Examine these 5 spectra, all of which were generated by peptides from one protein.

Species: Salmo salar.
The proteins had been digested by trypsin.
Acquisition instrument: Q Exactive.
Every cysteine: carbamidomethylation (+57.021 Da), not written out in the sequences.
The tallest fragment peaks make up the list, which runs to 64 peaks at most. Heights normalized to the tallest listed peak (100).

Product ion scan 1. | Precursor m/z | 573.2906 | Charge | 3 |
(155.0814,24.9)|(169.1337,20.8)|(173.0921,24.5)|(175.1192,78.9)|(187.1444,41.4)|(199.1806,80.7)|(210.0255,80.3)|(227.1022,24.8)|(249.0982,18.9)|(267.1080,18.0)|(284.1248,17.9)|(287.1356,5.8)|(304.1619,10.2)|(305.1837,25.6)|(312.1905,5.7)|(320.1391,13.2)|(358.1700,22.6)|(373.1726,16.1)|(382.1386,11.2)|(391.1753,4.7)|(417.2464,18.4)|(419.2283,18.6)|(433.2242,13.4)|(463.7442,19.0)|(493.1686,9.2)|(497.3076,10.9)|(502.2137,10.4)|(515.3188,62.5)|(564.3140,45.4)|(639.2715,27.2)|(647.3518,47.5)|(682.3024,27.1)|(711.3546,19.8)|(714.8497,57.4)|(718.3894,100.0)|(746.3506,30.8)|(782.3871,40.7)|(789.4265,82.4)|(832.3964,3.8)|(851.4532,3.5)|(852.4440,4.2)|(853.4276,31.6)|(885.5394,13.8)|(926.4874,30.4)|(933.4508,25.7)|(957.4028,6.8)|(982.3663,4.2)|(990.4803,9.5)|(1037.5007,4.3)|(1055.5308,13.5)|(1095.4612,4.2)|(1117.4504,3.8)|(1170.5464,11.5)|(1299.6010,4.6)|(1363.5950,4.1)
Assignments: b3-H2O^2+ = 169.13; y1 = 175.12; a2 = 199.18; y2-NH3 = 287.14; y2 = 304.16; internal KED = 373.17; internal DEH = 382.14; y3 = 417.25; b7^2+ = 433.22; internal KEDE = 502.21; y4 = 564.31; y5-CH4SO = 647.35; y11^2+ = 682.30; y5 = 711.35; y6-CH4SO = 718.39; y12^2+ = 746.35; y6 = 782.39; y7-CH4SO = 789.43; y7 = 853.43; y8-CH4SO = 926.49; y8 = 990.48; y9-CH4SO = 1055.53; y11-CH4SO = 1299.60; y11 = 1363.60
Possible sequences: {"LLKEDEHAAM(ox)FLER": "99%"}

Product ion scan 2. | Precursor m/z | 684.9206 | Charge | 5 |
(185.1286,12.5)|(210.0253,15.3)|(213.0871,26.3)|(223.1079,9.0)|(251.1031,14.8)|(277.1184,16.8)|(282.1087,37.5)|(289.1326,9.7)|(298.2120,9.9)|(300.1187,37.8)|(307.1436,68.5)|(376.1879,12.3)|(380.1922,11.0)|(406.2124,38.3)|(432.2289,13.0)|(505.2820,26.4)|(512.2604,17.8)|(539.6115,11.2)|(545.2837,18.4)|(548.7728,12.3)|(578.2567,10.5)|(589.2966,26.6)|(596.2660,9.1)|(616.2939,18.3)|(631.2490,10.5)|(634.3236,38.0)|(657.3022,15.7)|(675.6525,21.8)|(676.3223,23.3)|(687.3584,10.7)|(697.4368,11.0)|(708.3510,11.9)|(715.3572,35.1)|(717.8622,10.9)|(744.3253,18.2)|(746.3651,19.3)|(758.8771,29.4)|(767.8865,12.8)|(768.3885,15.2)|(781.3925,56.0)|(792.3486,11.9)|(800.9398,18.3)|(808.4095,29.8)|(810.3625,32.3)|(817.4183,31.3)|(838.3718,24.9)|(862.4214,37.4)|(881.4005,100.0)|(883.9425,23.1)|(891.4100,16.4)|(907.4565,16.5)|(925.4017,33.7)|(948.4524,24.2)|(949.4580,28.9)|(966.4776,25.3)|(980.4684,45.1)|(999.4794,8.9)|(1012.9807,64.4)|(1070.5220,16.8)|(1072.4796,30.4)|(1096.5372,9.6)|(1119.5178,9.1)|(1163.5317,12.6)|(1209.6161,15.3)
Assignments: internal PD = 213.09; internal FE = 277.12; internal PDS-H2O = 282.11; y2-H2O = 289.13; internal PDS = 300.12; y2 = 307.14; internal FEV = 376.19; y3 = 406.21; y4 = 505.28; b13^3+ = 512.26; b14^3+ = 545.28; b9^2+ = 548.77; b5 = 616.29; y5 = 634.32; b17^3+ = 675.65; a6 = 687.36; b12-H2O^2+ = 708.35; b6 = 715.36; b13-H2O^2+ = 758.88; b13^2+ = 767.89; b13^2+ iso1 = 768.39; y6 = 781.39; b14-H2O^2+ = 808.41; b14^2+ = 817.42; b7 = 862.42; b16^2+ = 948.45; y8-NH3 = 949.46; y8 = 966.48; b17^2+ = 1012.98; b9 = 1096.54; b10 = 1209.62
Possible sequences: {"RDVMNVFPHISHTVMMEPDSMGQFEVVCK": "99%"}

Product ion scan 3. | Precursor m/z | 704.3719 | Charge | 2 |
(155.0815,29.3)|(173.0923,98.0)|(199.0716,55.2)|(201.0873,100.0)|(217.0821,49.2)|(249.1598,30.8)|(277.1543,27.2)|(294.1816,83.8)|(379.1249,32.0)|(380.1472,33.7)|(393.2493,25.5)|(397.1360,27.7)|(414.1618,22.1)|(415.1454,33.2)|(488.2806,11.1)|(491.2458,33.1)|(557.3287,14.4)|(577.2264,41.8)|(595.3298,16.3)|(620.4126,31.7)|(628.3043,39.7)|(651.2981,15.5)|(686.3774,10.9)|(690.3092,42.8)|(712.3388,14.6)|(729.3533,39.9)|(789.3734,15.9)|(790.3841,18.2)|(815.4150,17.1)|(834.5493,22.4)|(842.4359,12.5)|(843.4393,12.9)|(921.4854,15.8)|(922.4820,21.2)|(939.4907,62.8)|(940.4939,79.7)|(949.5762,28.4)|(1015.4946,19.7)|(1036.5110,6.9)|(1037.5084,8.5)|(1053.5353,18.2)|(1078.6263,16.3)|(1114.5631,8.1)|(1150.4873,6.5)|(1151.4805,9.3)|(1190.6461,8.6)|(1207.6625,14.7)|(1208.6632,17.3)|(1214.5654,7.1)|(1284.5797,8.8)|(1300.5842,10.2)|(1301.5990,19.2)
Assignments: a2 = 173.09; b2 = 201.09; y2-NH3 = 277.15; y2 = 294.18; y3 = 393.25; y10-H2O^2+ = 595.33; y5 = 620.41; y7 = 834.55; y8 = 949.58; b9 = 1015.49; y9 = 1078.63; b10 = 1114.56; y10-NH3 = 1190.65; y10 = 1207.66; y10 iso1 = 1208.66
Possible sequences: {"AEEEDTIKVVFK": "99%"}

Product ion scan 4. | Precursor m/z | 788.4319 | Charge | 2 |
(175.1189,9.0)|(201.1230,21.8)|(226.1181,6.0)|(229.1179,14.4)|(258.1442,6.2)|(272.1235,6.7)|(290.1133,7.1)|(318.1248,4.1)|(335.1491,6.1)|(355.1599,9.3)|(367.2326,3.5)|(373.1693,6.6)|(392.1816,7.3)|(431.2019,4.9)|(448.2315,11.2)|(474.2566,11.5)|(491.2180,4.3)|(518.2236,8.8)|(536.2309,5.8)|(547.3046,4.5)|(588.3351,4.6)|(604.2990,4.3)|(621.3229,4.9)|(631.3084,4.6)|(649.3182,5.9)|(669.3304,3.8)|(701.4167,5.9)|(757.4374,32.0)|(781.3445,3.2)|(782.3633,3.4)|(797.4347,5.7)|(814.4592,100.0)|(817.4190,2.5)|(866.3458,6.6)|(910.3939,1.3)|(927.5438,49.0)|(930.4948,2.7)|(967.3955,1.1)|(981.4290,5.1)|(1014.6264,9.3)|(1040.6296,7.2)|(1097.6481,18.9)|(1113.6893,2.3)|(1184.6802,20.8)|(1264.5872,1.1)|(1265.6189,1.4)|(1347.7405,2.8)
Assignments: y1 = 175.12; a2 = 201.12; b2 = 229.12; internal SGL = 258.14; y2-NH3 = 318.12; y2 = 335.15; internal GPLV = 367.23; b3 = 392.18; y3-NH3 = 431.20; y3 = 448.23; b5-H2O = 518.22; b5 = 536.23; y4 = 547.30; a6 = 621.32; b6-H2O = 631.31; b6 = 649.32; y6 = 757.44; y7-NH3 = 797.43; y7 = 814.46; y8 = 927.54; y9 = 1040.63; y10 = 1097.65; y11 = 1184.68; y12 = 1347.74
Possible sequences: {"DLYSGLIGPLVICR": "99%"}

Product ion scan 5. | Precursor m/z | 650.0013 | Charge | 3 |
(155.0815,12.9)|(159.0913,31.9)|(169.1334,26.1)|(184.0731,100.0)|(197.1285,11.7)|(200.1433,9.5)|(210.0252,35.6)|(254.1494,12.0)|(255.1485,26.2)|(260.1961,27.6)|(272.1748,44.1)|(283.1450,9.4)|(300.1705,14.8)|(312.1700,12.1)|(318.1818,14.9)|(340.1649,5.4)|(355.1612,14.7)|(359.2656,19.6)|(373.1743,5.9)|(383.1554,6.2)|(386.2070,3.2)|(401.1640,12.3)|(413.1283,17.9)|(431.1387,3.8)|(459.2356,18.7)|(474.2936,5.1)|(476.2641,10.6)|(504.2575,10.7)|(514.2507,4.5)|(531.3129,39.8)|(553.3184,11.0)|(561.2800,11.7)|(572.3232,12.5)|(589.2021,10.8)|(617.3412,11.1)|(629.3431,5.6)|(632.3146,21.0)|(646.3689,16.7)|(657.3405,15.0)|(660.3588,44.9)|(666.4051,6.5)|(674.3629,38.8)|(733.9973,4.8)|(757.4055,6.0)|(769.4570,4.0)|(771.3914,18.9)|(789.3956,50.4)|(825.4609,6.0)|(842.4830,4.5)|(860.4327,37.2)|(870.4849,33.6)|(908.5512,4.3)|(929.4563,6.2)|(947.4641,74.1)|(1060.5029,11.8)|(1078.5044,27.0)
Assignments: internal GP = 155.08; imm. W = 159.09; internal PV-CO = 169.13; internal PV = 197.13; internal GPV = 254.15; y2 = 260.20; a2 = 272.17; b2 = 300.17; internal LGF = 318.18; y3 = 359.27; internal EGDV = 401.16; internal EEGD = 431.14; y4 = 474.29; a4 = 476.26; b4 = 504.26; y5 = 531.31; b5 = 617.34; a6 = 646.37; y6 = 660.36; b6 = 674.36; y7-H2O = 771.39; y7 = 789.40; y8 = 860.43; b8 = 870.48; y9-H2O = 929.46; y9 = 947.46; y10-H2O = 1060.50; y10 = 1078.50
Possible sequences: {"WLGFLGPVMSAEEGDVIK": "99%"}

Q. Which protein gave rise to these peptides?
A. ferroxidase (cp, A0A1S3KL83).

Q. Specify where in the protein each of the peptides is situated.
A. LLKEDEHAAMFLER (48-61), WLGFLGPVMSAEEGDVIK (92-109), AEEEDTIKVVFK (497-508), RDVMNVFPHISHTVMMEPDSMGQFEVVCK (726-754), DLYSGLIGPLVICR (942-955).

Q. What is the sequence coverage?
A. 87 of 1122 residues; coverage 8%.